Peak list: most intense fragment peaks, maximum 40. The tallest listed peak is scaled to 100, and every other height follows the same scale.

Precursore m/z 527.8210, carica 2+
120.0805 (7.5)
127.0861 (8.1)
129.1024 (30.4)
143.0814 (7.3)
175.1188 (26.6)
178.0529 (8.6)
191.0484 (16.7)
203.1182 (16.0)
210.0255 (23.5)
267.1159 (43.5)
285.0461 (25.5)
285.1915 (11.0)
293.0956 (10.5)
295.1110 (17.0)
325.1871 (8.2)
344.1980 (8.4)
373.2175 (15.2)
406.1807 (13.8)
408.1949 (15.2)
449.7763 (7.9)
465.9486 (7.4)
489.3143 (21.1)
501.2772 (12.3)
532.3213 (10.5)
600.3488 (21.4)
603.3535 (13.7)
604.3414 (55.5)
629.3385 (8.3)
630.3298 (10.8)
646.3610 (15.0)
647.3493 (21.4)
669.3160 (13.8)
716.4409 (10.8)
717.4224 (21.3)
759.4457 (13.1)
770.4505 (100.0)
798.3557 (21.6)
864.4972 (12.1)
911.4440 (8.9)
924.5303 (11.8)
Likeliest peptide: [Carbamyl]-IKGLVQPTR (more likely than not, 80%); alternatively IK[Carbamyl]GLVQPTR (less likely, 10%)
The site of the modification is ambiguous.
Protein: Glutathione S-transferase class-mu 26 kDa isozyme (P08515) | Position in protein: 10-18
Ion assignments for the first candidate:
* 175.1188 = y1+
* 373.2175 = y3+
* 501.2772 = y4+
* 600.3488 = y5+
* 770.4505 = y7+
* 449.7763 = y8++
* 285.1915 = b2+
* 325.1871 = b3-NH3+
* 129.1024 = a1+

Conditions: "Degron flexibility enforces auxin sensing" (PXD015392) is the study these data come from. The sample is from Arabidopsis thaliana. In vitro reconstitution of auxin-triggered, SCF-TIR1-dependent ubiquitylation of the Arabidopsis AUX/IAA proteins IAA7 and IAA12, analysed by LC-MS to map ubiquitylated lysines. Related experiments use DSBU crosslinking mass spectrometry of TIR1-AUX/IAA complexes with and without auxin. Peptides were generated by digestion with trypsin. Mass spectrometer: Q Exactive Plus.